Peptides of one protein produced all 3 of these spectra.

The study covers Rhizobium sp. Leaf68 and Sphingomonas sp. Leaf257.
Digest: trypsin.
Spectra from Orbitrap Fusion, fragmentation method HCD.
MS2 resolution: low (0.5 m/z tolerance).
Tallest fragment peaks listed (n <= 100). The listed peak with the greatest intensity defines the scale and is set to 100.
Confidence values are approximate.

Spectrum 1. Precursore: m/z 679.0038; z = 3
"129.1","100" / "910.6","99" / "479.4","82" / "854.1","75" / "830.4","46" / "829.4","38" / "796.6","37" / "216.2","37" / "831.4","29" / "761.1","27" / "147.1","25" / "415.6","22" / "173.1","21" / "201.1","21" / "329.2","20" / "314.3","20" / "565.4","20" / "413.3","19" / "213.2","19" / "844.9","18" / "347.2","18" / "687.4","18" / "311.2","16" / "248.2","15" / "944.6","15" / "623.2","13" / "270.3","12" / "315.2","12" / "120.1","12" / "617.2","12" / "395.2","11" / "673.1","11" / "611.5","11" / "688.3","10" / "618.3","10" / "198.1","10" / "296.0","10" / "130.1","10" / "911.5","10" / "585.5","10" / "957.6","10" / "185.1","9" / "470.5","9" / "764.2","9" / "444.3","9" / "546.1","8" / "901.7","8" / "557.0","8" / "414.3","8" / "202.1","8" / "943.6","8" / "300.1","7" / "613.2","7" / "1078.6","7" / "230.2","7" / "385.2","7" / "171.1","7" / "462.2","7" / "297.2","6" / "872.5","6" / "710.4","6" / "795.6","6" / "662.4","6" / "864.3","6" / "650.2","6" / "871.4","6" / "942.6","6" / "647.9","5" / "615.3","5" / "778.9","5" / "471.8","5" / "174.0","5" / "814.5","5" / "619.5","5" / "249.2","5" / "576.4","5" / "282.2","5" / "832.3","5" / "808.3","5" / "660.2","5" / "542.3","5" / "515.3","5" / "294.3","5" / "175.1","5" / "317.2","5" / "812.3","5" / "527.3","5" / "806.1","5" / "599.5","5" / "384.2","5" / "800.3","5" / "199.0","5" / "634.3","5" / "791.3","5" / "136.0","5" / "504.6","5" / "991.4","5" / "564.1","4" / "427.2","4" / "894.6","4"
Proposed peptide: SKLDAFEDGDLRPEDVTK (99%)
Labelled peaks: y1-H2O at 129.1, y16++ at 910.6, y8++ at 479.4, y15++ at 854.1, y14++ at 796.6, b2 at 216.2, y13++ at 761.1, y1 at 147.1, y11+++ at 415.6, b3 at 329.2, y10++ at 565.4, b15++ or y15-H2O++ at 844.9, y3 at 347.2, y12++ at 687.4, b3-H2O at 311.2, y2 at 248.2, y11++ at 623.2, immonium F at 120.1, precursor-H2O+++ at 673.1, b2-H2O at 198.1, y8 at 957.6, b4 at 444.3, b10 at 1078.6, y2-H2O at 230.2, y4 at 462.2, b6 at 662.4, b5 at 515.3, b7 at 791.3, b4-NH3 at 427.2, b16++ at 894.6

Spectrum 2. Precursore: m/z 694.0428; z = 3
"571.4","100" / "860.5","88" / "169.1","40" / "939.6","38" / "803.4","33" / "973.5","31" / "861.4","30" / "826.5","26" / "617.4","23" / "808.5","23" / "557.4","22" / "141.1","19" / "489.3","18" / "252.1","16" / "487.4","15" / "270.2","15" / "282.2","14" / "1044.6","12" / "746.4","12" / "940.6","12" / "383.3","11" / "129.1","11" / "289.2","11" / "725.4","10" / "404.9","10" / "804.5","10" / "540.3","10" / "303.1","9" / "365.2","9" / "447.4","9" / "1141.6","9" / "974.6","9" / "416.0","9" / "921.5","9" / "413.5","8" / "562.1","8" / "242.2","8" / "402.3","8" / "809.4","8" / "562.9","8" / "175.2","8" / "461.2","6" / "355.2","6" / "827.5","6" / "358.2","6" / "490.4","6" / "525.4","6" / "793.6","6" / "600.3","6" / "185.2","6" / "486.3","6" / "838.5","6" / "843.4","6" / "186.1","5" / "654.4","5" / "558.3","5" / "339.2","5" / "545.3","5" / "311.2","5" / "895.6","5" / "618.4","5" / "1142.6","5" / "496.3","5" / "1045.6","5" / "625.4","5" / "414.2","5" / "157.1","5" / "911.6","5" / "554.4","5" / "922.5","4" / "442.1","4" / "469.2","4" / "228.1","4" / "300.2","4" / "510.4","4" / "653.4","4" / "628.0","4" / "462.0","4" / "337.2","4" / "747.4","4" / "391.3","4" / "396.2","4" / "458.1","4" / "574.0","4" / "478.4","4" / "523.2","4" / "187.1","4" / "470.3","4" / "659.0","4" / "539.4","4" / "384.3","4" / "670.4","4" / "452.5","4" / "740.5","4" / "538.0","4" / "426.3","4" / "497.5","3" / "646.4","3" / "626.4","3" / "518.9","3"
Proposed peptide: AKGSNVPATIPALGGEQSLNR (99%)
Labelled peaks: y11++ at 571.4, y8 at 860.5, b10 at 939.6, y7 at 803.4, y9 at 973.5, y8 iso1 at 861.4, b9 at 826.5, y5 at 617.4, b9-H2O at 808.5, b6 at 557.4, y4 at 489.3, y9++ at 487.4, y10 at 1044.6, y6 at 746.4, b10 iso1 at 940.6, b3++ at 129.1, y2 at 289.2, b8 at 725.4, y7 iso1 at 804.5, b6-NH3 at 540.3, y11 at 1141.6, y9 iso1 at 974.6, b10-H2O at 921.5, y3 at 402.3, y1 at 175.2, b9 iso1 at 827.5, y4 iso1 at 490.4, y5-NH3 at 600.3, y8-NH3 at 843.4, b7 at 654.4, b6 iso1 at 558.3, y5 iso1 at 618.4, y11 iso1 at 1142.6, y10 iso1 at 1045.6, y1-H2O at 157.1, b12++ at 554.4, y12++ at 628.0, y6 iso1 at 747.4, b6-H2O at 539.4, b11++ at 518.9

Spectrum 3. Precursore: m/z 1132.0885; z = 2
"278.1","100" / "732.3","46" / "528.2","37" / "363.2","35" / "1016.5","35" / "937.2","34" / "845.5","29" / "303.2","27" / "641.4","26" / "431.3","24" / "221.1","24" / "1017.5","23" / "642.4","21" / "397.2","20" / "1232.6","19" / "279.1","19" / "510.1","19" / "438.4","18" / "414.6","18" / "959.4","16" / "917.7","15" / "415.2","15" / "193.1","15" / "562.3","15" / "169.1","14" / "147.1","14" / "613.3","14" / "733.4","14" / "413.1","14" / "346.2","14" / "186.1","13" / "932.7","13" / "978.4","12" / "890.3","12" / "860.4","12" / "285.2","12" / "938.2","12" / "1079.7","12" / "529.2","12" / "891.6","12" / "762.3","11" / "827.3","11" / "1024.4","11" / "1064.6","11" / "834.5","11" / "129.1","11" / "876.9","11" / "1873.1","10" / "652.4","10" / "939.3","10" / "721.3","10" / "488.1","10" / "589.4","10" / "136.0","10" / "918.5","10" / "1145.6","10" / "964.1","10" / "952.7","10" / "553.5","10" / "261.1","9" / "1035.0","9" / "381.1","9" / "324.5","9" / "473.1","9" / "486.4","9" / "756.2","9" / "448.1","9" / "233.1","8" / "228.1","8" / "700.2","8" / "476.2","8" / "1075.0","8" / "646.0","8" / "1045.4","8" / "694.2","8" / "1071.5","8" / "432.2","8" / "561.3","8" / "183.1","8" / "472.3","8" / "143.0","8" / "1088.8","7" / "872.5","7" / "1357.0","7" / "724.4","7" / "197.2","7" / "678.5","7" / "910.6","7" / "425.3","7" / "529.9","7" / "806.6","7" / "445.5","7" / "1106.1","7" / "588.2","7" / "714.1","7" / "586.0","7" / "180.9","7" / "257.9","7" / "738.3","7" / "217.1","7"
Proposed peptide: GYGLPTSELISEGNIGLMQGVK (99%)
Labelled peaks: b3 at 278.1, y7 at 732.3, a4 at 363.2, y10 at 1016.5, y18++ at 937.2, y8 at 845.5, y3 at 303.2, y4 at 431.3, b2 at 221.1, y10 iso1 at 1017.5, y12 at 1232.6, y9 at 959.4, a2 at 193.1, y5 at 562.3, y1 at 147.1, y7 iso1 at 733.4, y3-H2O at 285.2, y1-H2O at 129.1, y18 at 1873.1, b5 at 488.1, b6 at 589.4, immonium Y at 136.0, y11 at 1145.6, y2-H2O at 228.1, y4 iso1 at 432.2, a6 at 561.3

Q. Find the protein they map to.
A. RNA polymerase sigma factor RpoH (rpoH, A0A147IML1, Sphingomonas sanguinis).

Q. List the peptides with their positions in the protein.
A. AKGSNVPATIPALGGEQSLNR (2-22), GYGLPTSELISEGNIGLMQGVK (74-95), SKLDAFEDGDLRPEDVTK (148-165).

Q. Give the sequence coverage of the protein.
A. 61 out of 301 residues (20%).